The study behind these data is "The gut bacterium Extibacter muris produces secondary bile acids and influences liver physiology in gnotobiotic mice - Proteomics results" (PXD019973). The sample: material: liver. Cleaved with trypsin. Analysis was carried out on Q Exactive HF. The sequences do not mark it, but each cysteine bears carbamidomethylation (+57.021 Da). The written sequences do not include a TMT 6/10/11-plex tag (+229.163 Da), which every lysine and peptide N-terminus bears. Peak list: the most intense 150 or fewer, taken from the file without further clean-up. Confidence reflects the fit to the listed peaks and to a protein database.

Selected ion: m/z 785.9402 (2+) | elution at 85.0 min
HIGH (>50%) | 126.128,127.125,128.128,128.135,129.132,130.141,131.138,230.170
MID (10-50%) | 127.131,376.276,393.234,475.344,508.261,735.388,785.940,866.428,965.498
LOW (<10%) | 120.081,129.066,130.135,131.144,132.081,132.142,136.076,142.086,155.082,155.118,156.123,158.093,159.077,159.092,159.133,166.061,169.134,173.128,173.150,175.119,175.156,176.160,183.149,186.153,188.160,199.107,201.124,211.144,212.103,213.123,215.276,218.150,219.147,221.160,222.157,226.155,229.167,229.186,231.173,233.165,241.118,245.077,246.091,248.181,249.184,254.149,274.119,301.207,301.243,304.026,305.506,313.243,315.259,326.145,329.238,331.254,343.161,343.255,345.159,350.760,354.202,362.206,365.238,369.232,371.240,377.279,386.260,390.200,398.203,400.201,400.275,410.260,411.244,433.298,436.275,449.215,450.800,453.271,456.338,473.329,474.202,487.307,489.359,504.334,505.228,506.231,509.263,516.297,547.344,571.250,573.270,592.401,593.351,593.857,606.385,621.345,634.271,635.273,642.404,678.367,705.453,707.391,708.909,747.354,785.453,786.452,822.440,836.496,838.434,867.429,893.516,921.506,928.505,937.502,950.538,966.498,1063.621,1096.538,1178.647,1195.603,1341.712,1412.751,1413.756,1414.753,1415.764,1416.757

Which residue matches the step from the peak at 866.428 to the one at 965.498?
Measured gap 99.070 versus residue mass 99.068: a match to valine (V).

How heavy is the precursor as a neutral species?
A neutral mass of 1569.866 Da follows from (m/z − 1.00728) × 2.

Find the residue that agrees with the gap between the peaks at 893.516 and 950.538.
The gap is 57.022, which matches glycine (G), residue mass 57.021.

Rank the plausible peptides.
YDLGGMVMVK
Conf.: near certain

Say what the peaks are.
reporter 126.128 | reporter 127.125 | reporter 127.131 | reporter 128.128 | reporter 128.135 | reporter 129.132 | reporter 130.135 | reporter 130.141 | reporter 131.138 | reporter 131.144 | reporter isotope 132.142 | Imm-Y 136.076 | cleaved tag 230.170 | cleaved tag isotope 231.173 | int(GGM) 246.091 | int(DLGG) 343.161 | int(GGMV) 345.159 | a1 365.238 | y1 376.276 | y1 isotope 377.279 | b1 393.234 | y2 475.344 | b2 508.261 | b2 isotope 509.263 | a3 593.351 | y3 606.385 | b3 621.345 | b4 678.367 | y4 705.453 | a5 707.391 | b5 735.388 | precursor 2+ 785.940 | y5 836.496 | a6 838.434 | b6 866.428 | b6 isotope 867.429 | y6 893.516 | a7 937.502 | y7 950.538 | b7 965.498 | b7 isotope 966.498 | y8 1063.621 | b8 1096.538 | y9 1178.647 | b9 1195.603

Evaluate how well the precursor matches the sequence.
theoretical_mz=785.9405; error=-0.4 ppm.

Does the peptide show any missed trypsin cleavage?
None.

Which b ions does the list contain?
b1, b2, b3, b4, b5, b6, b7, b8 and b9.

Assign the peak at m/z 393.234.
The peak at m/z 393.234 is b1: the first residue (Y), charge 1+.